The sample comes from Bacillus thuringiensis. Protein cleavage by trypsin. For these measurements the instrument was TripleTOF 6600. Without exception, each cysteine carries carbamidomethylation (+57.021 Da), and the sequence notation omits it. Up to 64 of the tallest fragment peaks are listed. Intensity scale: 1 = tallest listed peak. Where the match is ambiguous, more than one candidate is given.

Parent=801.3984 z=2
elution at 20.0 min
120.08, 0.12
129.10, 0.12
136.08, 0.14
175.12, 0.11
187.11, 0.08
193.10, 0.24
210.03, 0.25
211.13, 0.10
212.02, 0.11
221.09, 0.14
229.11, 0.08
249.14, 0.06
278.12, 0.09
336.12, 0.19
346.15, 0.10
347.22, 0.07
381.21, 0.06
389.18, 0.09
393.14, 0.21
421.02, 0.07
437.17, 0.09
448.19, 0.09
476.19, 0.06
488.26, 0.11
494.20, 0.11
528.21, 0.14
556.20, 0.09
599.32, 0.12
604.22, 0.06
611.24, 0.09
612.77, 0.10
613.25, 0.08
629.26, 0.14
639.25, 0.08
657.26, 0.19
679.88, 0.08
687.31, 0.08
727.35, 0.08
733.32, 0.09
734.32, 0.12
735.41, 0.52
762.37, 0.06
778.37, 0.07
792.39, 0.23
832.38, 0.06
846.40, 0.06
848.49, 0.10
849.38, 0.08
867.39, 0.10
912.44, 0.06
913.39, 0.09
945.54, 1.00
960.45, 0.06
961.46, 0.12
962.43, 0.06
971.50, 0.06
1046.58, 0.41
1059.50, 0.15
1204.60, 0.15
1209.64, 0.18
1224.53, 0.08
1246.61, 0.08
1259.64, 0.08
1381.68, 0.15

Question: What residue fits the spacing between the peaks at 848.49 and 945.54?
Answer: The two peaks differ by 97.05; this matches proline (P), residue mass 97.05.

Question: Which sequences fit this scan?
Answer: GYGDYTPLPAGYVTK [confident, 99%]

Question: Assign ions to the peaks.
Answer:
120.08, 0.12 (none)
129.10, 0.12 (y(1)-H2O)
136.08, 0.14 (immonium Y)
175.12, 0.11 (none)
187.11, 0.08 (none)
193.10, 0.24 (a(2))
210.03, 0.25 (none)
211.13, 0.10 (none)
212.02, 0.11 (none)
221.09, 0.14 (b(2))
229.11, 0.08 (none)
249.14, 0.06 (none)
278.12, 0.09 (none)
336.12, 0.19 (int YGD)
346.15, 0.10 (none)
347.22, 0.07 (y(3))
381.21, 0.06 (none)
389.18, 0.09 (int PAGY)
393.14, 0.21 (b(4))
421.02, 0.07 (none)
437.17, 0.09 (int GDYT)
448.19, 0.09 (none)
476.19, 0.06 (none)
488.26, 0.11 (none)
494.20, 0.11 (none)
528.21, 0.14 (a(5))
556.20, 0.09 (b(5))
599.32, 0.12 (int PLPAGY)
604.22, 0.06 (none)
611.24, 0.09 (none)
612.77, 0.10 (none)
613.25, 0.08 (none)
629.26, 0.14 (a(6))
639.25, 0.08 (b(6)-H2O)
657.26, 0.19 (b(6))
679.88, 0.08 (none)
687.31, 0.08 (none)
727.35, 0.08 (none)
733.32, 0.09 (none)
734.32, 0.12 (none)
735.41, 0.52 (y(7))
762.37, 0.06 (none)
778.37, 0.07 (none)
792.39, 0.23 (p-H2O(2+))
832.38, 0.06 (none)
846.40, 0.06 (none)
848.49, 0.10 (y(8))
849.38, 0.08 (b(8)-H2O)
867.39, 0.10 (b(8))
912.44, 0.06 (none)
913.39, 0.09 (none)
945.54, 1.00 (y(9))
960.45, 0.06 (none)
961.46, 0.12 (none)
962.43, 0.06 (none)
971.50, 0.06 (none)
1046.58, 0.41 (y(10))
1059.50, 0.15 (none)
1204.60, 0.15 (none)
1209.64, 0.18 (y(11))
1224.53, 0.08 (none)
1246.61, 0.08 (none)
1259.64, 0.08 (none)
1381.68, 0.15 (y(13))

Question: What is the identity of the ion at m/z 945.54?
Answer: m/z 945.54, ion y(9), the last 9 residues (PLPAGYVTK), charge 1+.